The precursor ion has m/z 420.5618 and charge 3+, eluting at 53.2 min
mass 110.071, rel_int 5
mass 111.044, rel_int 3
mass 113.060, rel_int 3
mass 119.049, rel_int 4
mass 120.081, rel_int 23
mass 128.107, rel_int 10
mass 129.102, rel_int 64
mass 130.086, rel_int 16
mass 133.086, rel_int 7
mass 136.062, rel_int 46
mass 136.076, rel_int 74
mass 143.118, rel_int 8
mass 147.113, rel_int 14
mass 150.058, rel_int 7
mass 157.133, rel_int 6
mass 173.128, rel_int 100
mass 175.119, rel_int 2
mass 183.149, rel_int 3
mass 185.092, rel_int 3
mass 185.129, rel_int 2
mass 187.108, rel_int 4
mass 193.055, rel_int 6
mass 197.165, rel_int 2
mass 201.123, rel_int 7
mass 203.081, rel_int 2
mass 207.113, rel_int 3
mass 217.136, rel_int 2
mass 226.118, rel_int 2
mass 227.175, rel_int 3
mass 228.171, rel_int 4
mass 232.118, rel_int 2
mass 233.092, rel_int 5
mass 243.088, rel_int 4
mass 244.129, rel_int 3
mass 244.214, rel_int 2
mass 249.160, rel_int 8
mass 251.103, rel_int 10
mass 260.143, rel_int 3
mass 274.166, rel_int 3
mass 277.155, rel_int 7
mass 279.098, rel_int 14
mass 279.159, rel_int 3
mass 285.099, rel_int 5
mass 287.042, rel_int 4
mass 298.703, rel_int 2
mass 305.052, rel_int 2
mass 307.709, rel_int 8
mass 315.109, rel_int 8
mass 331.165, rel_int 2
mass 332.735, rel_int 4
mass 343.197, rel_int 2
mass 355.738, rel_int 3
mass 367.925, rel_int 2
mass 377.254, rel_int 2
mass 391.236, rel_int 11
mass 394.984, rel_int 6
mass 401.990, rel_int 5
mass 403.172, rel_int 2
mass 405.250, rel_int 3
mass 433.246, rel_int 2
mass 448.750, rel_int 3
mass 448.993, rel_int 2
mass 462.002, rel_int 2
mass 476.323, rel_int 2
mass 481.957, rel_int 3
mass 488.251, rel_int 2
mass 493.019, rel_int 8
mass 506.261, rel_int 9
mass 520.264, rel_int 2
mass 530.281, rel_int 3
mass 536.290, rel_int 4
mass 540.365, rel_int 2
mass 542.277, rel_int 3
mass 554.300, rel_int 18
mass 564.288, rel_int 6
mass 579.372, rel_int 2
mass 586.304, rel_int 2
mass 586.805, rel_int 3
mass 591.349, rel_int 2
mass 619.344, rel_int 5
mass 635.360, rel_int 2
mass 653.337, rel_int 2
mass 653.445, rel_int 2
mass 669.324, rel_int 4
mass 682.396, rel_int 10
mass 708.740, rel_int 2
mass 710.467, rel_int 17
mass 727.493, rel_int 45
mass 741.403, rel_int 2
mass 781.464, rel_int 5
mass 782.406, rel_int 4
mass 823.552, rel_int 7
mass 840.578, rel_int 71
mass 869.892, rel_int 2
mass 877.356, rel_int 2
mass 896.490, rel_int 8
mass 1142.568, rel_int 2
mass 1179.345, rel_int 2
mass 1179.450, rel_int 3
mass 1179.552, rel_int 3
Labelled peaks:
mz,ion
147.113,y1 +K
391.236,y3 +LM
554.300,y4 +Y
682.396,y5 +K
781.464,y6 +V
896.490,y7 +D
448.750,y7++
530.281,y8++ +Y
201.123,b2 +SI
129.102,y1-H2O
130.086,y1-NH3
260.143,y2-H2O
536.290,y4-H2O
173.128,a2
343.197,int(DVK)
405.250,int(KYL)
506.261,int(YDVK)
136.076,Imm-Y
ID: SIYDVKYLMK [99%]
Modifications: none
Molecular formula: C59H94N12O16S
Calculated mass: 1258.6631 Da
Precursor mass error: +0.3 ppm
Intensity explained: 42%
Backbone bonds with an ion: 7 of 9
Measured neutral mass: 1258.664 Da
Residues whose order the peaks leave open: S1-I2, L8-M9

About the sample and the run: The origin of the sample is Homo sapiens. Sample details: material: lung tumor tissue; clinical group: non-small cell lung carcinoma; extract: MHC class I immunoprecipitation (W6/32), eluted peptides. The peptides were not produced by a protease digestion step. Source instrument: orbitrap.